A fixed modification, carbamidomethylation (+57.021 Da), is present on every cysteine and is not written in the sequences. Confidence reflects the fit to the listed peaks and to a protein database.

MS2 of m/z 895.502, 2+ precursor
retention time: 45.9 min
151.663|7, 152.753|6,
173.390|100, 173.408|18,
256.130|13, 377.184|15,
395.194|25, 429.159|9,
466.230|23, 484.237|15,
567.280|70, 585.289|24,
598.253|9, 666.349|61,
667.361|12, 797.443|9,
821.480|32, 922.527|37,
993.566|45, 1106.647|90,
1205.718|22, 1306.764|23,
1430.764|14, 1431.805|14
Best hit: [-17.0265]-QVTTATVIATPSTLYIK
Confidence in the match: high, 90%
Chemical formula: C82H136N18O26; Calculated mass: 1788.9873 Da; Intensity explained: 69%; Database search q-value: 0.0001; Organism: Ferrimicrobium acidiphilum
Peak labels: 395.194 is b4-H2O, 466.230 is b5-H2O, 484.237 is b5, 567.280 is b6-H2O, 585.289 is b6, 666.349 is b7-H2O, 797.443 is b8, 821.480 is y7, 922.527 is y8, 993.566 is y9, 1106.647 is y10, 1205.718 is y11, 1306.764 is y12

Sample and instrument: The analysed material came from Ferrimicrobium acidiphilum DSM 19497. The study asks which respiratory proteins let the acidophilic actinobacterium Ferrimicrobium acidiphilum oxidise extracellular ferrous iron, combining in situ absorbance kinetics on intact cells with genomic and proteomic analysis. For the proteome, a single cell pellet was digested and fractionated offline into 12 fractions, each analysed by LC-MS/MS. Enzyme used for proteolysis: trypsin. MS/MS on Orbitrap Fusion, fragmentation by HCD.